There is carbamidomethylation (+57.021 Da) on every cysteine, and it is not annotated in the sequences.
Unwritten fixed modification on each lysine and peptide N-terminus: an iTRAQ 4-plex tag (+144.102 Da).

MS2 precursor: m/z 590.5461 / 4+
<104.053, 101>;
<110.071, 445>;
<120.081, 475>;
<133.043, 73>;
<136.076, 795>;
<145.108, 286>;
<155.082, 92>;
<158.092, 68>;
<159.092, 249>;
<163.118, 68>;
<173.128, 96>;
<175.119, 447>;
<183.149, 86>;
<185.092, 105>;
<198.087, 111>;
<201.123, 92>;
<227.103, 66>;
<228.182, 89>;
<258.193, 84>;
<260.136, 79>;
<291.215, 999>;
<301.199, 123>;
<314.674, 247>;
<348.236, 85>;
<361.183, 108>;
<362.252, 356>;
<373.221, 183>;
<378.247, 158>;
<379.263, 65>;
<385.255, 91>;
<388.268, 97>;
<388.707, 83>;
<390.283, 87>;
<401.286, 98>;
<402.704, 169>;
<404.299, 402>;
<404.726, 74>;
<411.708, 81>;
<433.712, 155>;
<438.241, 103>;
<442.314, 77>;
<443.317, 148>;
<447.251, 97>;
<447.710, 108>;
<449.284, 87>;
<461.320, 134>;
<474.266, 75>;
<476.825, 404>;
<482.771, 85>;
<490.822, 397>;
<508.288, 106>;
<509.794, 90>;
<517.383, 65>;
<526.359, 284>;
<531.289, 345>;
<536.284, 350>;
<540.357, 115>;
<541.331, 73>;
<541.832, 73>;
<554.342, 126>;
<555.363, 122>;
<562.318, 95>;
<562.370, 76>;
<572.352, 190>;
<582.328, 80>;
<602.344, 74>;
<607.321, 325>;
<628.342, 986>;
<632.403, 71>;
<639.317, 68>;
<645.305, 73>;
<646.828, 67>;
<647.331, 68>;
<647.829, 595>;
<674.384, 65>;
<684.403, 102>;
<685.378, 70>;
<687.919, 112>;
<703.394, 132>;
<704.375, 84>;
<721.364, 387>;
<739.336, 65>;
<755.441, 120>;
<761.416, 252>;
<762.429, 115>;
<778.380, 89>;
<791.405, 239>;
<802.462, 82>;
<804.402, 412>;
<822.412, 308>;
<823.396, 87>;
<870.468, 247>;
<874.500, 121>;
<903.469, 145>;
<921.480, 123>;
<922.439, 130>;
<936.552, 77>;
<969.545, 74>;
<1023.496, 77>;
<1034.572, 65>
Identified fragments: 175.119 is y1+ +R; 361.183 is y3+ +AD; 474.266 is y4+ +I; 531.289 is y5+ +G; 628.342 is y6+ +P; 314.674 is y6++; 791.405 is y7+ +Y; 922.439 is y8+ +M; 1023.496 is y9+ +T; 260.136 is b1+ +D; 373.221 is b2+ +L; 536.284 is b3+ +Y; 607.321 is b4+ +A; 721.364 is b5+ +N; 822.412 is b6+ +T; 921.480 is b7+ +V; 1034.572 is b8+ +L; 158.092 is y1-NH3+; 804.402 is b6-H2O+; 903.469 is b7-H2O+; 508.288 is a3+; 104.053 is imm M; 136.076 is imm Y; 145.108 is cleaved tag
Top candidate: DLYANTVLSGGTTMYPGIADR
Confidence in the match: tentative
Alternatives: DLYANTVLSGGTTMYPGLADR (tentative)
These differ only by I and L, which have the same mass.

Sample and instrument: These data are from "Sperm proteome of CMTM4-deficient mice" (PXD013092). Sample species: Mus musculus. Sample conditions: material: sperm; itraq mix: Cmtm4 knockout and wild type. The proteins had been digested by trypsin. Mass spectrometer: Q Exactive.